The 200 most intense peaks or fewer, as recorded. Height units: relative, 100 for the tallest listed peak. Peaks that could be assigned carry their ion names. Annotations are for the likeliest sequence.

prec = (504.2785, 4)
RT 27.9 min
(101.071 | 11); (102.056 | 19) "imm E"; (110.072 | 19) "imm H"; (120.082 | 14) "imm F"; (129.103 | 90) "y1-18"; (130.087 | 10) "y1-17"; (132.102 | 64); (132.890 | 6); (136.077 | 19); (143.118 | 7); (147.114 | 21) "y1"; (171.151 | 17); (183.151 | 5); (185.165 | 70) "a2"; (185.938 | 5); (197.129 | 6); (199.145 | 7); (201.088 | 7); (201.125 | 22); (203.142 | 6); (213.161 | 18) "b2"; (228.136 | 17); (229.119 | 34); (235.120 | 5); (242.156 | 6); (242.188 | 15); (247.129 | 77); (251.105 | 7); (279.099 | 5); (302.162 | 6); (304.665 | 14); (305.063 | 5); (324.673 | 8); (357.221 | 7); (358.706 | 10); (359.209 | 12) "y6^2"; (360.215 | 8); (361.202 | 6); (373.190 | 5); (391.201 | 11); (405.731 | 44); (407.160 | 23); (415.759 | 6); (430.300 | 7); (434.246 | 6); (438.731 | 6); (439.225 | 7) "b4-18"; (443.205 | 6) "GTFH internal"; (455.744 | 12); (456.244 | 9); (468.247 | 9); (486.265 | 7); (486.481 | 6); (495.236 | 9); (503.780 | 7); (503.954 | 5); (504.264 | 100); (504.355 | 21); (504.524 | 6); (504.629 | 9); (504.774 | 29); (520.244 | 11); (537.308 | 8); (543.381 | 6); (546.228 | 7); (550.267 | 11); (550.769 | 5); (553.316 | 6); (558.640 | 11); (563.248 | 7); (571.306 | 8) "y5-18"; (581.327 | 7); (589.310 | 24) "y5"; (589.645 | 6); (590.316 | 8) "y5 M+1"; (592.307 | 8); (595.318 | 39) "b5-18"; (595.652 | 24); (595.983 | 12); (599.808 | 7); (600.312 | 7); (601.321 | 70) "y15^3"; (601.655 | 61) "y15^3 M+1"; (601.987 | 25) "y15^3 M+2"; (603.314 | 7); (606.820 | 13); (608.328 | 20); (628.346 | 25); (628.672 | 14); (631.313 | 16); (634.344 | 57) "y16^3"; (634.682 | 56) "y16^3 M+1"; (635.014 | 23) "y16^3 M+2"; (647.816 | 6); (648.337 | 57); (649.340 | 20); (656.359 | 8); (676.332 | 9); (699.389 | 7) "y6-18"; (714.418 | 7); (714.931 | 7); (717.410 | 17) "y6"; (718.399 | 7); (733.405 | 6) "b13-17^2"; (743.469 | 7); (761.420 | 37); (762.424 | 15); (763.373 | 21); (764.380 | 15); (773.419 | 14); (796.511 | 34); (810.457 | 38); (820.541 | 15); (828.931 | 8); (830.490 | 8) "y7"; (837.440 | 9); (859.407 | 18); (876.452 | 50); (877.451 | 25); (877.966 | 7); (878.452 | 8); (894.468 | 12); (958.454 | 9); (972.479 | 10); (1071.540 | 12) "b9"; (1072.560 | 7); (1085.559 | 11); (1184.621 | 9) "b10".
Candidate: LVEDRLSEELLKGTFHK, 90%
Calculated mass: 2013.0895 Da; Matched intensity: 33%; From protein: ATP-dependent Clp protease ATP-binding subunit ClpC (SAMN02745219_02750, A0A1M6JZ95); Position in protein: 778-794; Measured neutral mass: 2013.085 Da; Residues whose order the peaks leave open: E3-E9, G13-H16

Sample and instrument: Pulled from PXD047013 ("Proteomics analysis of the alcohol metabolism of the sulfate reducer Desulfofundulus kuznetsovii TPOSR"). Source species: Desulfofundulus sp. TPOSR. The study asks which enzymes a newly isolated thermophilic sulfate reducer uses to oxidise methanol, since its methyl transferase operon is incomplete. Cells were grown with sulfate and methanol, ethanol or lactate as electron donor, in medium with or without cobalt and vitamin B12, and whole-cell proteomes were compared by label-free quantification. The sample: strain: TPOSR (DSM 110707); genome: GCF_011393055.1; material: cells; treatment: lactate (20 mM) as electron donor; time: mid-exponential phase. Proteolysis was carried out with trypsin. The spectra come from Orbitrap Exploris 480, and fragmentation was by HCD.